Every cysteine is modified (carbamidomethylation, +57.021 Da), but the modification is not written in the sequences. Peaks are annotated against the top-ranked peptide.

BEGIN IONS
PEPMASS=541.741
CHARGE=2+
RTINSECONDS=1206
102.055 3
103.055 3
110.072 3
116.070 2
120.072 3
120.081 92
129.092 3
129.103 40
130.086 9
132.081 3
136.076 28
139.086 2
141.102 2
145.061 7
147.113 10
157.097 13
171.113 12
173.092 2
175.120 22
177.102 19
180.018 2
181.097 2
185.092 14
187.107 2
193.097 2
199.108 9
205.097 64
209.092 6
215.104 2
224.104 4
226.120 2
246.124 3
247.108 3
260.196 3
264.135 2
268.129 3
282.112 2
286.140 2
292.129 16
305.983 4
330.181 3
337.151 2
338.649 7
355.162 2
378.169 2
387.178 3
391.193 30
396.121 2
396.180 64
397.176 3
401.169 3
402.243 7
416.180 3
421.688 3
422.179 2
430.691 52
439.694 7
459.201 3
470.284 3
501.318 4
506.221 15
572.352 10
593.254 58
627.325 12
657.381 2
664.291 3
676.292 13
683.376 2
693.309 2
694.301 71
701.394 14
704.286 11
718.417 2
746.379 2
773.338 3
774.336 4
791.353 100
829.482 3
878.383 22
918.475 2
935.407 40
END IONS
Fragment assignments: 175.12 y1; 391.19 y3; 506.22 y4; 593.25 y5; 694.30 y6; 791.35 y7; 396.18 y7²⁺; 878.38 y8; 439.69 y8²⁺; 935.41 y9; 205.10 b2; 292.13 b3; 676.29 y6-H2O; 338.65 y6-H2O²⁺; 773.34 y7-H2O; 387.18 y7-H2O²⁺; 430.69 y8-H2O²⁺; 459.20 y9-H2O²⁺; 177.10 a2; 264.14 a3; 145.06 internal GS; 157.10 internal SP-CO; 171.11 internal PT-CO; 181.10 internal PT-H2O; 185.09 internal SP; 199.11 internal PT; 268.13 internal SPT-H2O; 286.14 internal SPT; 401.17 internal PTSD; 102.06 E immonium; 120.08 F immonium
Putative IDs:
  FGSPTSDSER, 0.99
Elemental formula: C44H67N13O19 | Calculated mass: 1081.4676 Da | Explained intensity: 75% | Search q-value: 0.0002 | Protein match: tRNA-binding protein (CD630_29640, Q184F3) | Location: 162-171 | Organism: Clostridioides difficile | Observed mass: 1081.467 Da

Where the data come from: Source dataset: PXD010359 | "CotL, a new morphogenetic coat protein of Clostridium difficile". Sample: Clostridioides difficile 630. The sample: strain: 630; material: spores; extract: total spore proteins, urea 8 M. Enzyme used for proteolysis: trypsin. Acquisition details: instrument Q Exactive HF, fragmentation HCD.